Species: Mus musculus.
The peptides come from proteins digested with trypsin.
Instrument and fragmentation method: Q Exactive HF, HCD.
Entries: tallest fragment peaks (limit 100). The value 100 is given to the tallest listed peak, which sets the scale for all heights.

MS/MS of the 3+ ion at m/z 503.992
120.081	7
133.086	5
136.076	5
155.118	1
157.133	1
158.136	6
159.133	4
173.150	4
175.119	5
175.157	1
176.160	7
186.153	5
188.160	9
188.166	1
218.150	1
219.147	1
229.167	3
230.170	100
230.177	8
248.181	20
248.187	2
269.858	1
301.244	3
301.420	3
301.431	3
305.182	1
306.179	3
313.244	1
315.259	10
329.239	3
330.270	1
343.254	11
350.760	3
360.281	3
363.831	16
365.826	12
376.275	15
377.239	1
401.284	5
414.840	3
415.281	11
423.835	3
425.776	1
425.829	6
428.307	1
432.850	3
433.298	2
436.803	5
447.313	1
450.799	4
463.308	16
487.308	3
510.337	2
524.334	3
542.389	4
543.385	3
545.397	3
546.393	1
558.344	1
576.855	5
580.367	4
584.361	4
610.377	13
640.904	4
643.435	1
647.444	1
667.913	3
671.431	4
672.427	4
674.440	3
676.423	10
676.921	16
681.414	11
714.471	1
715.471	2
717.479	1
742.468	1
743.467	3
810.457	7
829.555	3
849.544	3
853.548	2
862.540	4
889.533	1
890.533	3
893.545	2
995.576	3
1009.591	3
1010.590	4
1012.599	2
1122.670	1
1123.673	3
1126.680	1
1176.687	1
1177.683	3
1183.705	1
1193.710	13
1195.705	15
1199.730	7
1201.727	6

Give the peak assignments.
mz,ion
376.275,y1
463.308,y2
610.377,y3
681.414,y4
810.457,y5
584.361,y6 2+
343.254,b1
350.760,b2 2+
829.555,b3
415.281,b3 2+
450.799,b4 2+
524.334,b5 2+
315.259,a1
558.344,internal K[+229.1629]EA
120.081,imm(F)
230.170,cleaved tag

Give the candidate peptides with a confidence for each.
{"[+229.1629]-LK[+229.1629]EAFSK[+229.1629]": 0.99}